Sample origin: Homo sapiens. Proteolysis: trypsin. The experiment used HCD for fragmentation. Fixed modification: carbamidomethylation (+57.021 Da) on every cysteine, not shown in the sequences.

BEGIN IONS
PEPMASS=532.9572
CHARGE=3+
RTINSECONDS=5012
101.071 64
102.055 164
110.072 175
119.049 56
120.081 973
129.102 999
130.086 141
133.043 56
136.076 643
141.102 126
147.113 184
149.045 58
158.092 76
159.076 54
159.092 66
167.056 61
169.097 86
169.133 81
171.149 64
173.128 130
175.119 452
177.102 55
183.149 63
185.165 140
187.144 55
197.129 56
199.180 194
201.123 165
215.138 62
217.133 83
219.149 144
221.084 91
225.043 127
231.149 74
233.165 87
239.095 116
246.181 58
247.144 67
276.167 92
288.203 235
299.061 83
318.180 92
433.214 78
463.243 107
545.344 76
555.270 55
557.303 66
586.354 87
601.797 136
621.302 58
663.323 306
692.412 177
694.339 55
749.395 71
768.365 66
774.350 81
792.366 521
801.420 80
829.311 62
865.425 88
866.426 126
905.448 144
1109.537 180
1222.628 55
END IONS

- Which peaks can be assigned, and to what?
  175.119 (y1 +R) | 463.243 (y3 +CK) | 663.323 (y5 +EA) | 792.366 (y6 +E) | 905.448 (y7 +I) | 1109.537 (y9 +GF) | 555.270 (y9²⁺) | 1222.628 (y10 +I) | 276.167 (b2 +KF) | 545.344 (b5 +VIG) | 692.412 (b6 +F) | 158.092 (y1-NH3) | 774.350 (y6-H2O) | 318.180 (IGF internal) | 102.055 (Imm-E) | 120.081 (Imm-F) | 133.043 (Imm-C(cam))

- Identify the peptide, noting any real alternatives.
  KFVIGFIEEACKR
P(correct): 99%